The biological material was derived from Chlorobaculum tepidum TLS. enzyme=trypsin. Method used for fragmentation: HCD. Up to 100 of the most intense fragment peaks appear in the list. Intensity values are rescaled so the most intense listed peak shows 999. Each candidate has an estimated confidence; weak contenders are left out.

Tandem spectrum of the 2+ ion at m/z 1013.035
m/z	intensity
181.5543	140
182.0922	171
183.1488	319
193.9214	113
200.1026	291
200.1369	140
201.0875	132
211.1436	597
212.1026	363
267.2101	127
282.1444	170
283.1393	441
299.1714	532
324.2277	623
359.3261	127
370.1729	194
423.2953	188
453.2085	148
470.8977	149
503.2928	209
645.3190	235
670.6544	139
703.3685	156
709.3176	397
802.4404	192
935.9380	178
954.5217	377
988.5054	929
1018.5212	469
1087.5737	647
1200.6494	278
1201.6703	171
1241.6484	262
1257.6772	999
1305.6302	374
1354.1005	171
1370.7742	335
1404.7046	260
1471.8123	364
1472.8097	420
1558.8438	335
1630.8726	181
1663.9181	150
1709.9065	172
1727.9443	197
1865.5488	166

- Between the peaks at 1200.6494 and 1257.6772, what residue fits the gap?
  The match is glycine (G): gap 57.0278, residue mass 57.0215.

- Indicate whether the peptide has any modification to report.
  No, there is none to report.

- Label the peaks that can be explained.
  1257.68,y12
988.51,y9
1087.57,y10
283.14,internal PNA
1472.81,y14 isotope
1471.81,y14
1558.84,y15
1200.65,y11
503.29,y4
370.17,internal SPNA
802.44,y7
282.14,b3
703.37,y6

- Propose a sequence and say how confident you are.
  PSPNASTLGLVGEVAEINTR [high, 99%]

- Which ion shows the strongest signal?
  m/z 1257.6772 = y12; the last 12 residues (GLVGEVAEINTR), charge 1+.